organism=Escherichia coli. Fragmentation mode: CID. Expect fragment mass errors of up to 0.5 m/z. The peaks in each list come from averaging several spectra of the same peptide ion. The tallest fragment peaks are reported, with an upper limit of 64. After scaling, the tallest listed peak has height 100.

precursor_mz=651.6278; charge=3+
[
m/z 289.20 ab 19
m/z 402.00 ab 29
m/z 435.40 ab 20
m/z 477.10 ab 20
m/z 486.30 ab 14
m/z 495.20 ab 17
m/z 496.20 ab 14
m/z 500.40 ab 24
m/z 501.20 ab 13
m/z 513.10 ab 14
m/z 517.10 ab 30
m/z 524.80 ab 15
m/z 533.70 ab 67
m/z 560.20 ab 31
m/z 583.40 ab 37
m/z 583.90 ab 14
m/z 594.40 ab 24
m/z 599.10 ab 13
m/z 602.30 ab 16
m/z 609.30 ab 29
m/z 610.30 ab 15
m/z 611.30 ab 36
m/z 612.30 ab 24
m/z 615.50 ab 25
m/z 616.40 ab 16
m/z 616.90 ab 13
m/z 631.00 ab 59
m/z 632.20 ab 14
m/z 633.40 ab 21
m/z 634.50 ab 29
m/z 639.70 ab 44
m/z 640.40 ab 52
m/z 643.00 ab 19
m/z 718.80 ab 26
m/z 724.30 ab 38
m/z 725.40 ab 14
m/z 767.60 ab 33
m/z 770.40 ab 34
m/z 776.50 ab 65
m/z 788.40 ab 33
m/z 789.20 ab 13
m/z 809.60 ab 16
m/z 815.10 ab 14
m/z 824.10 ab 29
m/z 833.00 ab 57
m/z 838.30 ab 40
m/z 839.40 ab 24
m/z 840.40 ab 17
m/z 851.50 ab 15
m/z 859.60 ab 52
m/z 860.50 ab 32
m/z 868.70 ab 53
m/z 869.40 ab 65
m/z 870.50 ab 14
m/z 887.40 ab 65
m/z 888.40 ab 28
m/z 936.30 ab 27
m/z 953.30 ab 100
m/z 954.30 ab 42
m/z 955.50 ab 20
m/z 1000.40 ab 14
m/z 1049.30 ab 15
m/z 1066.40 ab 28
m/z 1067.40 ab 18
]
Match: GC(cam)AIDIGTVIDNDNC(cam)TSK
ID confidence: 99%
PTMs: carbamidomethylation on C2 and carbamidomethylation on C15
Chemical formula: C77H129N23O32S2
Backbone bonds with an ion: 11 of 17
What each peak is:
[
m/z 289.20 ab 19 id b3
m/z 402.00 ab 29 id n/a
m/z 435.40 ab 20 id b9-H2O²⁺
m/z 477.10 ab 20 id n/a
m/z 486.30 ab 14 id n/a
m/z 495.20 ab 17 id y4
m/z 496.20 ab 14 id n/a
m/z 500.40 ab 24 id n/a
m/z 501.20 ab 13 id n/a
m/z 513.10 ab 14 id n/a
m/z 517.10 ab 30 id b5
m/z 524.80 ab 15 id n/a
m/z 533.70 ab 67 id y9²⁺
m/z 560.20 ab 31 id n/a
m/z 583.40 ab 37 id y10²⁺
m/z 583.90 ab 14 id n/a
m/z 594.40 ab 24 id n/a
m/z 599.10 ab 13 id n/a
m/z 602.30 ab 16 id a6
m/z 609.30 ab 29 id y5
m/z 610.30 ab 15 id y5+i
m/z 611.30 ab 36 id n/a
m/z 612.30 ab 24 id n/a
m/z 615.50 ab 25 id b12²⁺
m/z 616.40 ab 16 id n/a
m/z 616.90 ab 13 id n/a
m/z 631.00 ab 59 id n/a
m/z 632.20 ab 14 id n/a
m/z 633.40 ab 21 id n/a
m/z 634.50 ab 29 id n/a
m/z 639.70 ab 44 id n/a
m/z 640.40 ab 52 id n/a
m/z 643.00 ab 19 id n/a
m/z 718.80 ab 26 id y13²⁺
m/z 724.30 ab 38 id y6
m/z 725.40 ab 14 id y6+i
m/z 767.60 ab 33 id n/a
m/z 770.40 ab 34 id n/a
m/z 776.50 ab 65 id y14²⁺
m/z 788.40 ab 33 id b8
m/z 789.20 ab 13 id n/a
m/z 809.60 ab 16 id n/a
m/z 815.10 ab 14 id n/a
m/z 824.10 ab 29 id n/a
m/z 833.00 ab 57 id y15²⁺
m/z 838.30 ab 40 id y7
m/z 839.40 ab 24 id y7+i
m/z 840.40 ab 17 id n/a
m/z 851.50 ab 15 id b16-H2O²⁺
m/z 859.60 ab 52 id n/a
m/z 860.50 ab 32 id n/a
m/z 868.70 ab 53 id y16²⁺
m/z 869.40 ab 65 id n/a
m/z 870.50 ab 14 id n/a
m/z 887.40 ab 65 id b9
m/z 888.40 ab 28 id b9+i
m/z 936.30 ab 27 id y8-NH3
m/z 953.30 ab 100 id y8
m/z 954.30 ab 42 id y8+i
m/z 955.50 ab 20 id n/a
m/z 1000.40 ab 14 id b10
m/z 1049.30 ab 15 id n/a
m/z 1066.40 ab 28 id y9
m/z 1067.40 ab 18 id y9+i
]